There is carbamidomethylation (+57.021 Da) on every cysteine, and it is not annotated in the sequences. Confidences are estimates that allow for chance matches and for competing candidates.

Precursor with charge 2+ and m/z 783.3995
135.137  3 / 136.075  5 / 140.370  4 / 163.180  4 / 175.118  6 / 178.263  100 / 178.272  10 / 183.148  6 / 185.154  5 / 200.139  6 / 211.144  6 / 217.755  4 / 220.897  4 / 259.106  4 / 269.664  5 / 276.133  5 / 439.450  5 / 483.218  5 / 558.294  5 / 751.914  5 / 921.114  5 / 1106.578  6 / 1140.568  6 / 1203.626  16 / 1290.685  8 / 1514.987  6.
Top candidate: FQSPAGTEALFELR, probability 90%
Modified residues: none
Monoisotopic mass: 1564.7886 Da
Precursor mass error: -2.6 ppm
Explained intensity: 16%
Bond coverage: 4 of 13
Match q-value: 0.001
Protein match: Alpha-1-B glycoprotein (A1BG, A0A8I5R6C6)
Residues: 382-395
Measured neutral mass: 1564.784 Da
What each peak is: 1203.63 y11, 175.12 y1, 1106.58 y10, 276.13 b2, 259.11 b2-17

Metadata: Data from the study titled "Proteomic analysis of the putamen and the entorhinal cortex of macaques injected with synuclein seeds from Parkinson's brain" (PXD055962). Experimental condition: organism: Papio (baboon). Proteolysis: trypsin. Spectra from Orbitrap Fusion Lumos, fragmentation method HCD.